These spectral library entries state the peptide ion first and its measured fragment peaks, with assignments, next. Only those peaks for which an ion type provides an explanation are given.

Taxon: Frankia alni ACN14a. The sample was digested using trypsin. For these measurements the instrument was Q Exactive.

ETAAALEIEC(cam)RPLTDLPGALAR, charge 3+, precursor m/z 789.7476
173.093 6 internal TA
175.119 16 y1
185.128 5 internal AL
197.128 5 internal LT-H2O
203.103 9 a2
211.144 3 internal PL
213.087 24 b2-H2O
214.118 7 internal AAA
215.139 6 internal LT
226.119 7 internal PGA
231.097 9 b2
243.133 7 internal LE
244.130 7 internal TAA
284.124 39 b3-H2O
292.680 6 y6^2+
302.134 16 b3
314.172 5 internal ALE
315.166 6 internal TAAA
345.176 3 a4
355.161 52 b4-H2O
373.170 11 b4
385.210 3 internal AALE
410.242 3 internal PGALA
416.214 4 a5
426.198 38 b5-H2O
444.208 10 b5
487.304 3 y5
539.281 9 b6-H2O
557.292 4 b6
567.330 4 y6-NH3
584.353 28 y6
640.380 8 y12^2+
668.323 4 b7-H2O
686.336 3 b7
697.437 59 y7
720.393 38 y13^2+
781.411 3 b8-H2O
784.915 38 y14^2+
795.440 3 y8-NH3
812.469 5 y8
841.457 68 y15^2+
896.973 15 y16-H2O^2+
905.978 99 y16^2+
913.508 6 y9
962.522 100 y17^2+
989.027 3 y18-H2O^2+
998.039 83 y18^2+
1033.557 40 y19^2+
1069.077 34 y20^2+
1123.647 20 y11
Estimated confidence: 99%

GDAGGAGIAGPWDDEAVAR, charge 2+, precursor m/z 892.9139
143.118 2 internal GI-CO
155.082 4 internal GP
171.113 4 internal GI
175.119 17 y1
186.087 4 internal AGG
229.129 7 y2-NH3
243.108 3 internal GGAG
246.157 14 y2
257.125 7 internal AGGA
283.104 2 b4-H2O
301.114 8 b4
328.198 9 y3-NH3
340.124 8 b5-H2O
345.224 3 y3
358.134 8 b5
399.236 12 y4-NH3
411.160 3 b6-H2O
416.260 9 y4
429.173 4 b6
468.180 12 b7-H2O
486.193 16 b7
529.747 3 y9^2+
545.305 20 y5
571.283 8 a8
581.265 14 b8-H2O
599.281 9 b8
642.329 3 y6-H2O
652.306 7 b9-H2O
660.335 15 y6
670.317 3 b9
775.364 8 y7
1058.493 34 y9
1115.512 84 y10
1186.551 100 y11
1299.645 13 y12
1356.652 30 y13
1427.666 4 y14
Estimated confidence: 99%

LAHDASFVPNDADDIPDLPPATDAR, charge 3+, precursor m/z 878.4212
185.092 3 internal PD-CO
212.103 6 internal PN
213.087 24 internal PD
246.156 22 y2
315.664 2 y6^2+
326.172 11 internal DIP
327.130 13 internal PND
364.190 18 y7^2+
398.168 5 internal PNDA
423.223 1 internal PDLP
437.216 2 b4
462.225 1 y4
482.222 2 internal PPATD
508.251 3 b5
513.195 10 internal PNDAD
526.769 8 b10^2+
577.274 2 b6-H2O
595.283 6 b6
628.222 32 internal PNDADD
630.321 16 y6
710.346 2 y7-NH3
714.354 2 a7
724.340 11 b7-H2O
727.376 59 y7
742.352 16 b7
813.421 7 a8
823.415 8 b8-H2O
840.459 25 y8
841.424 67 b8
955.483 8 y9
1052.538 100 y10
1468.640 9 b14
1581.727 10 b15
Estimated confidence: 99%

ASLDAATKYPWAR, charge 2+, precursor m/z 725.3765
131.081 8 a2
136.075 24 imm Y
159.077 40 b2
175.119 93 y1
254.150 25 b3-H2O
258.108 9 internal DAA
300.155 9 internal LDA
316.150 17 internal SLD
387.187 33 b4
440.208 15 b5-H2O
458.228 20 b5
511.256 9 b6-H2O
529.289 85 y4
532.285 18 y9^2+
589.797 18 y10^2+
646.337 24 y11^2+
680.846 8 y12-H2O^2+
689.853 19 y12^2+
692.350 87 y5
820.443 49 y6
921.493 100 y7
992.535 68 y8
1063.568 42 y9
1178.594 49 y10
Estimated confidence: 99%

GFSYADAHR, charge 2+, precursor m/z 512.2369
110.072 100 imm H
112.087 16 imm R-NH3
120.081 35 imm F
136.076 31 imm Y
158.092 6 y1-NH3
175.119 73 y1
177.102 71 a2
205.099 30 b2
292.129 11 b3
383.216 30 y3
498.240 23 y4
569.278 38 y5
732.340 22 y6
819.379 31 y7
Estimated confidence: 99%